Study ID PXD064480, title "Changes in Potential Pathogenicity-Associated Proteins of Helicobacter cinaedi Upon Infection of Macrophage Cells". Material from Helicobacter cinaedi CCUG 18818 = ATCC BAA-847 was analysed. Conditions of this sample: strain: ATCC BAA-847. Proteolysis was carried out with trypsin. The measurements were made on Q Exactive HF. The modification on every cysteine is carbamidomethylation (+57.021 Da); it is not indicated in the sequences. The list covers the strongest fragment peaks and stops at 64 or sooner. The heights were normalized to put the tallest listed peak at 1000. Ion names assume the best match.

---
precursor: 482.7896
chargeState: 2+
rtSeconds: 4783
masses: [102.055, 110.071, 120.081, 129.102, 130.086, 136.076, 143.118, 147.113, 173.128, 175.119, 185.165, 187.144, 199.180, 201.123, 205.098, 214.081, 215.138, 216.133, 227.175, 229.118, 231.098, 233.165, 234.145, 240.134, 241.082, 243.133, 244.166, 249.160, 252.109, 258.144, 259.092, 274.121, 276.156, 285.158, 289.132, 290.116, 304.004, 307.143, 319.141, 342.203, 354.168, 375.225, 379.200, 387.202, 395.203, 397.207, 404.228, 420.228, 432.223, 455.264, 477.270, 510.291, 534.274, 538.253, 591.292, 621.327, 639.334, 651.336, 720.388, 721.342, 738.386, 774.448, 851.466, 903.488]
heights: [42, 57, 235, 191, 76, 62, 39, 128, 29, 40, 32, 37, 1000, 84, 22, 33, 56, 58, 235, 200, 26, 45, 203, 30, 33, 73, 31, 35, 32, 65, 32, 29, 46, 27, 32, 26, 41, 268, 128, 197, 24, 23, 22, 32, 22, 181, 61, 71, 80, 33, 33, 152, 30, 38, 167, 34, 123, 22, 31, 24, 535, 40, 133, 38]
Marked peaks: 147.113 is y1 +K, 234.145 is y2 +S, 397.207 is y3 +Y, 510.291 is y4 +L, 639.334 is y5 +E, 227.175 is b2 +LI, 129.102 is y1-H2O, 130.086 is y1-NH3, 216.133 is y2-H2O, 379.200 is y3-H2O, 621.327 is y5-H2O, 720.388 is y6-H2O, 199.180 is a2, 342.203 is internal IVE, 102.055 is imm E, 136.076 is imm Y
Candidate: LIVELYSK [confident, 99%]
PTMs: none | Elemental formula: C46H77N9O13 | Calculated mass: 963.5641 Da | Mass error: +0.6 ppm | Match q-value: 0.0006 | Protein match: Small ribosomal subunit protein uS4 (rpsD, A0AAI8QGD9) | Position in protein: 201-208 | Protein's organism: Helicobacter cinaedi | Order taken from the database: none